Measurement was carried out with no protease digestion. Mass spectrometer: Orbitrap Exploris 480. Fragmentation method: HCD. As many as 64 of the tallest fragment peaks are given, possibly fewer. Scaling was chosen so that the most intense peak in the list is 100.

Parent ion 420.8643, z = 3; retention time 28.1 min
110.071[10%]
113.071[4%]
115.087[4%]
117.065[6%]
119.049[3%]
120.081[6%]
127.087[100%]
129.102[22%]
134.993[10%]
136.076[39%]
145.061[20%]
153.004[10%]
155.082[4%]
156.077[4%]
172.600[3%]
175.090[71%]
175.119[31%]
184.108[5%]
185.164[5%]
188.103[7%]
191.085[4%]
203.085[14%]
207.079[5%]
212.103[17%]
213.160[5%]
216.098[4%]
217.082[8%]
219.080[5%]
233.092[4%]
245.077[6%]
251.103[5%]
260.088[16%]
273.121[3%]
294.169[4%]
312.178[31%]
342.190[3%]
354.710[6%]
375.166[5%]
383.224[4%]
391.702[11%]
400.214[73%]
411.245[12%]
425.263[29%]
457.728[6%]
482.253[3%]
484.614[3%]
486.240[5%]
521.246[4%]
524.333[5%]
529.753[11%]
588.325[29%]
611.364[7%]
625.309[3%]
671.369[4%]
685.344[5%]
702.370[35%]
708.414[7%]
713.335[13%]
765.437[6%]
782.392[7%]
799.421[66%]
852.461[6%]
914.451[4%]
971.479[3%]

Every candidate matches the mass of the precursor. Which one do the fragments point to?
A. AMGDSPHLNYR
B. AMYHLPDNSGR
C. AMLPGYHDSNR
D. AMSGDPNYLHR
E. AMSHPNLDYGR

D, peptide AMSGDPNYLHR. For the b and y ions, the match counts are 6 for A, 4 for B, 3 for C, 13 for D and 5 for E.

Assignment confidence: 0.99
Annotated peaks:
ion	m/z
y6²⁺	400.214
a2	175.090
y6	799.421
imm. Y	136.076
y5	702.370
y1	175.119
y2	312.178
y3	425.263
y4	588.325
int SG	145.061
int PN	212.103
int SGD	260.088
b2	203.085
y6-NH3²⁺	391.702
y9²⁺	529.753
imm. H	110.071
y6-NH3	782.392
y7²⁺	457.728
int SG-CO	117.065
int PN-CO	184.108
int PNY	375.166
y5-NH3	685.344
int MS	219.080
y8²⁺	486.240
y7	914.451
y9-NH3²⁺	521.246
int MS-CO	191.085
y2-H2O	294.169
y8	971.479
int PNYLH	625.309
Likely co-fragmented peptide: YDESGPSIVHR/3 at m/z 420.54, with y3 411.245, y4 524.333, y5 611.364, y6 708.414, y7 765.437